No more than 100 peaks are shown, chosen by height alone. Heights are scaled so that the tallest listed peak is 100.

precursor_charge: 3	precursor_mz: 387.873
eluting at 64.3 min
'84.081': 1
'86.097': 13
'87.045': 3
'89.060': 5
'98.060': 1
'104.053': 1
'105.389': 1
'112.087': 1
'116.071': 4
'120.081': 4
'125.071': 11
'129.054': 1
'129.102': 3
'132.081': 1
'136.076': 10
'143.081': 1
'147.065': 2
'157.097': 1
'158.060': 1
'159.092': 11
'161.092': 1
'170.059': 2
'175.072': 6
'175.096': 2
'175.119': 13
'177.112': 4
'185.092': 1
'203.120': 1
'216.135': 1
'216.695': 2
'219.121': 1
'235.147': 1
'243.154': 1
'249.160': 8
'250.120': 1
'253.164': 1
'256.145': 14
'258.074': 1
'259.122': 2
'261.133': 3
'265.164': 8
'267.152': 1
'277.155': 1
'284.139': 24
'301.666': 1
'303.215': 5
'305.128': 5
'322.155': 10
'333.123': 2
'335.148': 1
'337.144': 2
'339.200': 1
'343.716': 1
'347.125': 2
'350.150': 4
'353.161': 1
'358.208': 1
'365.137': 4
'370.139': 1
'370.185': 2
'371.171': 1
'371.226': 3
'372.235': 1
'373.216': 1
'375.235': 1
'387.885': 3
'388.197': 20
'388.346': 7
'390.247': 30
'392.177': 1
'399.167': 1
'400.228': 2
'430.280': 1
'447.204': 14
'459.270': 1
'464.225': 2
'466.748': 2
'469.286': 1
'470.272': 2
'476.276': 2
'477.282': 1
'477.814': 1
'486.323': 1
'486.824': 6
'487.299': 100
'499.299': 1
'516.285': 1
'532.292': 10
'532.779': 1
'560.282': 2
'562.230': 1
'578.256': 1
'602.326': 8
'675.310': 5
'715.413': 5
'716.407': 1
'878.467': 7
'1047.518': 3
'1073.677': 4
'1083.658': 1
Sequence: PWYIDPSKR (0.99)
Modifications: none; Formula: C55H80N14O14; Bond coverage: 8 of 8; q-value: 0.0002; Taxon: Homo sapiens; Measured neutral mass: 1160.597 Da; Order taken from the database: none
Fragment ions:
  175.119 y1
  303.215 y2
  390.247 y3
  487.299 y4
  602.326 y5
  301.666 y5²⁺
  715.413 y6
  358.208 y6²⁺
  878.467 y7
  532.779 y8²⁺
  284.139 b2
  447.204 b3
  560.282 b4
  675.310 b5
  372.235 y3-H2O
  373.216 y3-NH3
  469.286 y4-H2O
  470.272 y4-NH3
  235.147 y4-H2O²⁺
  1047.518 y8-NH3
  256.145 a2
  532.292 a4
  157.097 PS-CO internal
  185.092 PS internal
  216.135 SK internal
  249.160 YI-CO internal
  277.155 YI internal
  322.155 WY-CO internal
  350.150 WY internal
  84.081 imm K-NH3
  86.097 imm L/I
  112.087 imm R-NH3
  136.076 imm Y
  159.092 imm W

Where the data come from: Sample source (organism): Homo sapiens. Sample conditions: extract: MHC class I immunoprecipitated peptides. Digestion enzyme: none used. What were the spectra measured on? orbitrap.